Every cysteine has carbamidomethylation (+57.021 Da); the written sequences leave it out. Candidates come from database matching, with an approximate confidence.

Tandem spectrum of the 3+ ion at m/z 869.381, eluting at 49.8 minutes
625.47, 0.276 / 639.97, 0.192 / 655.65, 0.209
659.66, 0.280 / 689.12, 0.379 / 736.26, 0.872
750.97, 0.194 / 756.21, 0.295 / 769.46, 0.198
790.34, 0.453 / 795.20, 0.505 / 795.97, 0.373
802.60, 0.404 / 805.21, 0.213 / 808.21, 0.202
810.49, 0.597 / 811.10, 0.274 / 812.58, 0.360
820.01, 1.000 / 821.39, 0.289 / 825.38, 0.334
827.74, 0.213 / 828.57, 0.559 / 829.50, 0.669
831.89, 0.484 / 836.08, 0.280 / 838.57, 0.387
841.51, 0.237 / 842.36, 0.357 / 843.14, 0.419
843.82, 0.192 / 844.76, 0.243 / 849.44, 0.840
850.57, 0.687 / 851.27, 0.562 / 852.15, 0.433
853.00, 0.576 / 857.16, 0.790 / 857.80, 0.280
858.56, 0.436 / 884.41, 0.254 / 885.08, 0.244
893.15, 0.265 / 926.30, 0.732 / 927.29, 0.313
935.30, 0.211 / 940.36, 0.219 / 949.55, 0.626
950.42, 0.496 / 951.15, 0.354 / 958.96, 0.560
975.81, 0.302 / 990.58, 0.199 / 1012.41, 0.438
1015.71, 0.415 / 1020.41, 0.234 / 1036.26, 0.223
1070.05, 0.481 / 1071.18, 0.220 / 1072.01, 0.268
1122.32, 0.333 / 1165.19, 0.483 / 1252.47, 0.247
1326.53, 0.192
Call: SSSSVQLMESSESTNTTIEDEDTK via the M+1 peak
Match probability: 80%
Neutral mass: 2605.121 Da (M+1 peak)
Peak annotations:
625.47, 0.276 = none / 639.97, 0.192 = none / 655.65, 0.209 = none
659.66, 0.280 = none / 689.12, 0.379 = none / 736.26, 0.872 = y(6)+
750.97, 0.194 = none / 756.21, 0.295 = none / 769.46, 0.198 = none
790.34, 0.453 = none / 795.20, 0.505 = none / 795.97, 0.373 = none
802.60, 0.404 = none / 805.21, 0.213 = none / 808.21, 0.202 = none
810.49, 0.597 = none / 811.10, 0.274 = none / 812.58, 0.360 = none
820.01, 1.000 = none / 821.39, 0.289 = none / 825.38, 0.334 = none
827.74, 0.213 = none / 828.57, 0.559 = b(16)++ / 829.50, 0.669 = none
831.89, 0.484 = none / 836.08, 0.280 = none / 838.57, 0.387 = none
841.51, 0.237 = none / 842.36, 0.357 = none / 843.14, 0.419 = none
843.82, 0.192 = none / 844.76, 0.243 = none / 849.44, 0.840 = y(7)+
850.57, 0.687 = none / 851.27, 0.562 = none / 852.15, 0.433 = none
853.00, 0.576 = none / 857.16, 0.790 = none / 857.80, 0.280 = none
858.56, 0.436 = none / 884.41, 0.254 = none / 885.08, 0.244 = none
893.15, 0.265 = none / 926.30, 0.732 = none / 927.29, 0.313 = none
935.30, 0.211 = b(18)++ / 940.36, 0.219 = none / 949.55, 0.626 = b(9)+
950.42, 0.496 = none / 951.15, 0.354 = none / 958.96, 0.560 = y(17)++
975.81, 0.302 = none / 990.58, 0.199 = none / 1012.41, 0.438 = none
1015.71, 0.415 = y(18)++ / 1020.41, 0.234 = none / 1036.26, 0.223 = b(10)+
1070.05, 0.481 = none / 1071.18, 0.220 = none / 1072.01, 0.268 = none
1122.32, 0.333 = b(21)++ / 1165.19, 0.483 = none / 1252.47, 0.247 = b(12)+
1326.53, 0.192 = none

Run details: Protein cleavage by trypsin. Ion dissociation was performed by CID. Fragment tolerance: 0.5 m/z.